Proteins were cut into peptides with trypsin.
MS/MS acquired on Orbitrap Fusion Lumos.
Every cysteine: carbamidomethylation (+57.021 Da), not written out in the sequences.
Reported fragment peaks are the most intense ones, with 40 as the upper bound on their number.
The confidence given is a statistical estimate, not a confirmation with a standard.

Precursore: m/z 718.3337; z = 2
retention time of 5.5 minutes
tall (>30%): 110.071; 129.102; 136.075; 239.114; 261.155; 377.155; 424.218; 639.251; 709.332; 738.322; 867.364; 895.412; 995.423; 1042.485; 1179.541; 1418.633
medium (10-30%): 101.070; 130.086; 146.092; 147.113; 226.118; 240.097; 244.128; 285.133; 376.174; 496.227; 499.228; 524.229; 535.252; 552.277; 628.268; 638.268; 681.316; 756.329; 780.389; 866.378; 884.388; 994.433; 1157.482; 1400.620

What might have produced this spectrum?
QQHFDVEQYNK
Confidence: 99%

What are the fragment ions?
[(147.11, "y1"), (261.16, "y2"), (424.22, "y3"), (552.28, "y4"), (681.32, "y5"), (780.39, "y6"), (895.41, "y7"), (1042.49, "y8"), (1179.54, "y9"), (884.39, "b7"), (129.10, "y1-H2O"), (130.09, "y1-NH3"), (244.13, "y2-NH3"), (535.25, "y4-NH3"), (239.11, "b2-H2O"), (240.10, "b2-NH3"), (376.17, "b3-H2O"), (377.16, "b3-NH3"), (524.23, "b4-NH3"), (638.27, "b5-H2O"), (639.25, "b5-NH3"), (738.32, "b6-NH3"), (866.38, "b7-H2O"), (867.36, "b7-NH3"), (994.43, "b8-H2O"), (995.42, "b8-NH3"), (101.07, "a1"), (709.33, "prec-H2O^2+"), (285.13, "internal HF"), (499.23, "internal HFDV"), (110.07, "imm H"), (136.08, "imm Y")]